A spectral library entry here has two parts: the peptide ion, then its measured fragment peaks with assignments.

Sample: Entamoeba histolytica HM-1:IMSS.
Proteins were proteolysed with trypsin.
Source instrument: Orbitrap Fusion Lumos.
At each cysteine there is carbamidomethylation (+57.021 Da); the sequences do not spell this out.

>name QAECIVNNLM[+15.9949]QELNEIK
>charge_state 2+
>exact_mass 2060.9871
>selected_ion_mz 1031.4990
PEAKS
173.129, 588
200.103, 346 (b2)
201.124, 343
244.214, 257
245.077, 621
260.197, 300 (y2)
290.080, 357 (internal EC)
311.136, 231 (b3-18)
312.119, 387 (b3-17)
316.150, 349
329.146, 793 (b3)
361.118, 290 (internal AEC)
381.141, 259
389.186, 368 (internal LM[+15.9949]Q)
398.167, 223
471.167, 233 (b4-18)
472.149, 576 (b4-17)
489.176, 379 (b4)
494.224, 573
503.281, 585 (y4)
557.243, 275
574.266, 250 (a5)
602.260, 280 (b5)
616.368, 432 (y5)
745.410, 332 (y6)
873.461, 327 (y7)
956.502, 300 (y8-64)
990.997, 309
1020.498, 413 (y8)
1022.996, 317 (prec-17^2)
1036.609, 223
1037.615, 371
1133.582, 326 (y9)
1183.628, 269 (y10-64)
1247.628, 362 (y10)
1297.679, 599 (y11-64)
1344.642, 305 (y11-17)
1361.674, 999 (y11)
1396.746, 639 (y12-64)
1460.736, 573 (y12)
How sure: 99%

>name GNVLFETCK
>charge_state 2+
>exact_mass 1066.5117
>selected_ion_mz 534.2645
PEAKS
120.081, 173 (imm(F))
127.050, 140
129.102, 112 (y1-18)
130.086, 52 (y1-17)
136.076, 69
144.077, 47 (a2)
147.113, 96 (y1)
155.045, 207 (b2-17)
172.072, 999 (b2)
173.128, 59
175.119, 43
185.165, 93 (internal VL-28)
186.124, 34
201.123, 44
213.160, 41 (internal VL)
226.119, 226
233.165, 56 (internal LF-28)
243.145, 117 (a3)
244.213, 162
254.114, 45 (b3-17)
261.160, 55 (internal LF)
262.086, 71 (internal TC)
271.140, 355 (b3)
277.118, 60 (internal FE)
289.133, 40 (y2-18)
300.203, 74
307.143, 281 (y2)
339.203, 133
378.166, 38 (internal FET)
385.729, 51
408.191, 335 (y3)
434.256, 207
519.222, 95 (y4-18)
537.233, 198 (y4)
666.292, 46 (y5-18)
684.301, 681 (y5)
770.451, 83
797.385, 502 (y6)
867.503, 70
896.453, 110 (y7)
How sure: 99%